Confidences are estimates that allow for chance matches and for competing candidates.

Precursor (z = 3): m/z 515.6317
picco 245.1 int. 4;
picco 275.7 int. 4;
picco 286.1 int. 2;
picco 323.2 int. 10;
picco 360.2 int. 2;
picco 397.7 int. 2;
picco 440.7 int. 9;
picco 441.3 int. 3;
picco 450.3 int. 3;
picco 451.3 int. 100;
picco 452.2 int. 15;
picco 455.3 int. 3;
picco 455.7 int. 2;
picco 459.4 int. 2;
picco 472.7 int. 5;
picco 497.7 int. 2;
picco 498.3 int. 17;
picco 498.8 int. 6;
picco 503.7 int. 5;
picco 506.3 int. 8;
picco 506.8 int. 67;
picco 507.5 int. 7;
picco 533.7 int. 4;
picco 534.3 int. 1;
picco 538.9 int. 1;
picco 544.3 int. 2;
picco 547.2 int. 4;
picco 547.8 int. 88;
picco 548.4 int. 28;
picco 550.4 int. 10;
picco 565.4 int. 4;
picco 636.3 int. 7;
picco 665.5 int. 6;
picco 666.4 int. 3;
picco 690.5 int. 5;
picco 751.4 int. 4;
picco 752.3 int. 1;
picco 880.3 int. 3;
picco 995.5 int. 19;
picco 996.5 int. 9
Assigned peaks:
ion	m/z
y1	451.3
y2	550.4
y2++	275.7
y3	665.5
y5++	455.3
b2	565.4
b3	636.3
b4	751.4
b5	880.3
b5++	440.7
b6	995.5
b6++	498.3
b7++ or y7++	547.8
y3 M+1	666.4
b4 M+1	752.3
b6 M+1	996.5
Best match: [TMTpro]-FIADEDVK[TMTpro] (confidence 0.99)
Modified residues: a TMTpro tag on the N-terminus and a TMTpro tag on K8; Elemental formula: C58[13C]14H115N11[15N]4O21; Calculated monoisotopic mass: 1543.8743 Da; Error: -0.7 ppm; Backbone bonds with an ion: 6 of 7; Protein's organism: Streptomyces formicae; Residues the ladder does not order: F1-I2

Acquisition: Sample from Streptomyces formicae. Conditions of this sample: material: whole-cell biomass; medium: SFM agar; time: 5 days growth. Cleaved with trypsin. Note that the data were acquired on Orbitrap Eclipse with CID fragmentation. Fragment tolerance: 0.5 m/z.